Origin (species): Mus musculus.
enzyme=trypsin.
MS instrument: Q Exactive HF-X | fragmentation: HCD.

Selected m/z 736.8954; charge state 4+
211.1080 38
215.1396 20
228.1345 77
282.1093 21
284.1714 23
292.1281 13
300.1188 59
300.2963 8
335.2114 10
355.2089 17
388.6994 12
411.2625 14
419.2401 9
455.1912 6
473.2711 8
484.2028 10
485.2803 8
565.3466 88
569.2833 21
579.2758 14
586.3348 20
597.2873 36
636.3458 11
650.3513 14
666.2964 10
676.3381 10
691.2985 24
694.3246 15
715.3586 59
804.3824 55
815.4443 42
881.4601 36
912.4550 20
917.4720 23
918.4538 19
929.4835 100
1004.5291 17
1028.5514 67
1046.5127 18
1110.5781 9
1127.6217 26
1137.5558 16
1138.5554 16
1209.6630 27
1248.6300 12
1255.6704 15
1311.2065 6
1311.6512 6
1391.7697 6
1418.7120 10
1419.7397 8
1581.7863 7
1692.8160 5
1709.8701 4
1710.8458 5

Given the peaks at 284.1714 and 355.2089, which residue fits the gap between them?
Spacing 71.0375 -> alanine (A), residue mass 71.0371.

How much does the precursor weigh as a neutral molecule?
With 1.00728 as the proton mass, (m/z − 1.00728) × 4 = 2943.552 Da.

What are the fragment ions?
211.1080	b2-NH3
228.1345	b2
282.1093	internal-PSD-H2O
284.1714	y2
292.1281	internal-QY
300.1188	internal-PSD
355.2089	y3
411.2625	internal-PSLI
419.2401	internal-PLAH
455.1912	internal-QYY
484.2028	internal-PSDPS
565.3466	y5
597.2873	internal-PSDPSL
815.4443	y7
912.4550	y8-NH3
929.4835	y8
1004.5291	y17++
1028.5514	y9
1127.6217	y10
1209.6630	y21++
1255.6704	y11
1709.8701	y14

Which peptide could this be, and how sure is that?
LNPSDPSLIGLKQYYQVVNSYPLAHK 0.99

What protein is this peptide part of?
Probable ATP-dependent RNA helicase DDX20 (Ddx20, Q9JJY4), residues 267 to 292 (not unique: other genes encoding it, 1).